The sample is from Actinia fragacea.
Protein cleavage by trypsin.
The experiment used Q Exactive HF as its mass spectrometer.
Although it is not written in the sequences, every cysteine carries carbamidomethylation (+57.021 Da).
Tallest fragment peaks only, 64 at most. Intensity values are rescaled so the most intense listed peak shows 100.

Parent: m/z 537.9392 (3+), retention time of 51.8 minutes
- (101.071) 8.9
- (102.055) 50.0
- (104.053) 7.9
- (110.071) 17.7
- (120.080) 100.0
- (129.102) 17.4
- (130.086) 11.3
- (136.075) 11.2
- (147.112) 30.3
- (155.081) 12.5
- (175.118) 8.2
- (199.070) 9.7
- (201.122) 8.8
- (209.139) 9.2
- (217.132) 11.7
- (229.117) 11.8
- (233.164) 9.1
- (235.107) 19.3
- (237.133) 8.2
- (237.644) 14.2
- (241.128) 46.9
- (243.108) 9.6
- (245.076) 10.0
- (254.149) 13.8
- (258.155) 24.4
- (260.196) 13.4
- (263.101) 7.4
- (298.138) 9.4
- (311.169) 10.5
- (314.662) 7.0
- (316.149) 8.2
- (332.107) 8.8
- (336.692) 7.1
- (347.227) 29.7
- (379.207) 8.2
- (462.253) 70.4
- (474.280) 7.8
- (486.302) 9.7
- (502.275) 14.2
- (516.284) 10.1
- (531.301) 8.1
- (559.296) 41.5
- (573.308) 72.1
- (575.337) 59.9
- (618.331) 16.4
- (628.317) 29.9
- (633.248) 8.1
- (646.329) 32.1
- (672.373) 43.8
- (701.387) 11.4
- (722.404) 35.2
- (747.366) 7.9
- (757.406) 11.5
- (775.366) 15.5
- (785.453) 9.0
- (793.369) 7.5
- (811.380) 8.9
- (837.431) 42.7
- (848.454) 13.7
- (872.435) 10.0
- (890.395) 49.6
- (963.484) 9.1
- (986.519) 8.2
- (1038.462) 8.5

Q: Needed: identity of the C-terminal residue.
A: Lysine, K.

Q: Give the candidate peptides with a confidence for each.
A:
  TRPFGSEDFIDSLK (confidence 0.99)

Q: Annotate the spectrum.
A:
| m/z | ion |
|---|---|
| 120.08 | F immonium |
| 462.25 | y4 |
| 575.34 | y5 |
| 102.06 | E immonium |
| 890.40 | b8 |
| 241.13 | b2-NH3 |
| 837.43 | y7 |
| 559.30 | b5 |
| 722.40 | y6 |
| 646.33 | b6 |
| 147.11 | y1 |
| 628.32 | b6-H2O |
| 347.23 | y3 |
| 258.16 | b2 |
| 235.11 | internal DF-CO |
| 129.10 | y1-H2O |
| 618.33 | a6 |
| 775.37 | b7 |
| 502.28 | b4 |
| 260.20 | y2 |
| 229.12 | internal ID |
| 130.09 | y1-NH3 |
| 245.08 | internal ED |
| 298.14 | internal IDS-H2O |
| 201.12 | internal SL |
| 332.11 | internal SED |
| 316.15 | internal IDS |
| 633.25 | internal PFGSED |
| 531.30 | a5 |
| 747.37 | y13-NH3++ |
| 474.28 | a4 |
| 263.10 | internal DF |
| 314.66 | b6-H2O++ |
Likely interfering peptide: QLEEEVTLVGNNLR (3+, m/z 538.62): y1 175.12, y4 516.28, y5 573.31, y6 672.37, y7 785.45